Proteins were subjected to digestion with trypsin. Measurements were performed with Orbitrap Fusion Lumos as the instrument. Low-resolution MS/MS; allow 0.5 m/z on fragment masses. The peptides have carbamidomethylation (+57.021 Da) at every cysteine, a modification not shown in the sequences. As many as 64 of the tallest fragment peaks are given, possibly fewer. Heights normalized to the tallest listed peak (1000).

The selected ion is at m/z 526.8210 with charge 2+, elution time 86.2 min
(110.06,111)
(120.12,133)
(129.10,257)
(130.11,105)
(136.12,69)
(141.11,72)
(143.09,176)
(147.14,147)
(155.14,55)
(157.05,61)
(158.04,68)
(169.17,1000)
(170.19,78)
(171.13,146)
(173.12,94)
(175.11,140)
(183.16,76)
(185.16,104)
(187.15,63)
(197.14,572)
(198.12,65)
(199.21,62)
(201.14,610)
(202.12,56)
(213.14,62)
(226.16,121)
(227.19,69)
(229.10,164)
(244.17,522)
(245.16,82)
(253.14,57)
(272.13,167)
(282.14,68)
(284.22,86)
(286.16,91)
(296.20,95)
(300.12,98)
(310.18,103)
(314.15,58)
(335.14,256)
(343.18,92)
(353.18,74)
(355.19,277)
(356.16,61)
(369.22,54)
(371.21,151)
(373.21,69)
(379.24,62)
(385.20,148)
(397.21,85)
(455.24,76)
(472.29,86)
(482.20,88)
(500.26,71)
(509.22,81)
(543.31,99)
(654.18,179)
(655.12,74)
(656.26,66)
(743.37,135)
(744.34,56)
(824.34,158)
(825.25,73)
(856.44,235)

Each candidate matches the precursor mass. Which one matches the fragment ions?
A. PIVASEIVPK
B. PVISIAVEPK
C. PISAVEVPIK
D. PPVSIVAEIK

Answer B: PVISIAVEPK. The b and y ions that match come to 5 for A, 12 for B, 3 for C and 1 for D.

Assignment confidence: very high, 99%
What each peak is: y1 = 147.14 | y2 = 244.17 | y3 = 373.21 | y4 = 472.29 | y5 = 543.31 | y5^2+ = 272.13 | y7 = 743.37 | y8 = 856.44 | b2 = 197.14 | b3 = 310.18 | b4 = 397.21 | y1-18 = 129.10 | y2-18 = 226.16 | y3-18 = 355.19 | y4-17 = 455.24 | b4-18 = 379.24 | a2 = 169.17 | a3 = 282.14 | a4 = 369.22 | y7 isotope = 744.34